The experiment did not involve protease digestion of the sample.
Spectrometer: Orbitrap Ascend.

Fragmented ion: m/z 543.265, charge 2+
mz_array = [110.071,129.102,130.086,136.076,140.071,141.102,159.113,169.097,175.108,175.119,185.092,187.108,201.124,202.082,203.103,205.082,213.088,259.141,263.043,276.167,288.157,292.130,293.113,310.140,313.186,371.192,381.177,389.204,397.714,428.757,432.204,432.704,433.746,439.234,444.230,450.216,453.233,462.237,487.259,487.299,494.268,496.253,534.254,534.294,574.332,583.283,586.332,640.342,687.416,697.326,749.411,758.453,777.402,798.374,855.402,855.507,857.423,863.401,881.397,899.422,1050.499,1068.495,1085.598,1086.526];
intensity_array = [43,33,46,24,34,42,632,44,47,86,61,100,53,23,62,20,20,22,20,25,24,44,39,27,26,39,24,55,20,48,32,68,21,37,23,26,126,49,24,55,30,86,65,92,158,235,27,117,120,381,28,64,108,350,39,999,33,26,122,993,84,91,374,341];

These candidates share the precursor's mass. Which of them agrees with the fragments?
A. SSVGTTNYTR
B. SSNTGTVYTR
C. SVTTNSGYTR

Best fit: C

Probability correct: 99%
Fragment annotation: 175.119 = y1, 276.167 = y2, 439.234 = y3, 496.253 = y4, 583.283 = y5, 697.326 = y6, 798.374 = y7, 899.422 = y8, 450.216 = y8²⁺, 187.108 = b2, 288.157 = b3, 389.204 = b4, 259.141 = y2-NH3, 169.097 = b2-H2O, 371.192 = b4-H2O, 159.113 = a2, 534.254 = parent-H2O²⁺, 175.108 = int(TT-CO), 185.092 = int(TT-H2O), 201.124 = int(VT), 202.082 = int(NS), 203.103 = int(TT), 136.076 = immonium Y